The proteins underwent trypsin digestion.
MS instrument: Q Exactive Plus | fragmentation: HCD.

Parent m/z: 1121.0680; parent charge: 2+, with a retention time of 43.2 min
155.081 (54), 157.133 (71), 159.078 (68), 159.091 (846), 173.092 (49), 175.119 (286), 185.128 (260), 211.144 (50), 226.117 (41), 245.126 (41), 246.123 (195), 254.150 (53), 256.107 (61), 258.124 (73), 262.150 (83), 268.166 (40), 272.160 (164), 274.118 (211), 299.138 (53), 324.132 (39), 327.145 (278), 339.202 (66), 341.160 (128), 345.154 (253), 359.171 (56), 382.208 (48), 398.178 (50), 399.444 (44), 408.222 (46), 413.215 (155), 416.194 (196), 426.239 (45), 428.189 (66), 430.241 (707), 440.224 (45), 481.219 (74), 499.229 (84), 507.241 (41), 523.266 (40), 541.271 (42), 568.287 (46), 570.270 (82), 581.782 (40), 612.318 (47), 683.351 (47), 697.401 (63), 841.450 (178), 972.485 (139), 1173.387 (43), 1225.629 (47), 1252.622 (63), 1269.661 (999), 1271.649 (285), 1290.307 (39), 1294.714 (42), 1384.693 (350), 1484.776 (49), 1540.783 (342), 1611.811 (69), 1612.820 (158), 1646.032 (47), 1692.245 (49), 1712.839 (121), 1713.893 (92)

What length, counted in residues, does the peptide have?
23 residues in total.

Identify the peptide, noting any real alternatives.
IASWATAGVDPSLMGSGPIPASR
ID confidence: 0.99
Alternatives: none found

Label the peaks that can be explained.
175.119 = y1 | 262.150 = y2 | 430.241 = y4 | 697.401 = y7 | 841.450 = y9 | 1384.693 = y14 | 1540.783 = y16 | 1611.811 = y17 | 1712.839 = y18 | 185.128 = b2 | 272.160 = b3 | 972.485 = b10 | 1269.661 = b13 | 245.126 = y2-17 | 413.215 = y4-17 | 1252.622 = y13-17 | 254.150 = b3-18 | 440.224 = b4-18 | 612.318 = b6-18 | 683.351 = b7-18 | 157.133 = a2 | 155.081 = internal GP | 159.078 = internal AS | 173.092 = internal AT | 211.144 = internal PI | 246.123 = internal SW-28 | 256.107 = internal SW-18 | 258.124 = internal WA | 268.166 = internal GPI | 274.118 = internal SW | 299.138 = internal GSGP | 327.145 = internal ASW-18 | 341.160 = internal WAT-18 | 345.154 = internal ASW | 359.171 = internal WAT | 416.194 = internal ASWA | 159.091 = Imm-W

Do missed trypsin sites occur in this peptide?
Zero.

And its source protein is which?
Acetyl-CoA C-acetyltransferase (F7D13_03975, A0ABX6EH20, Methylocystis rosea), residues 274 to 296; it is shared, with other genes numbering 1.

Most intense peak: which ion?
The peak at m/z 1269.661 comes from b13, that is, the first 13 residues (IASWATAGVDPSL), charge 1+.

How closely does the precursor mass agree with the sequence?
From the calculated m/z, 1121.0703, an error of -2.0 ppm follows.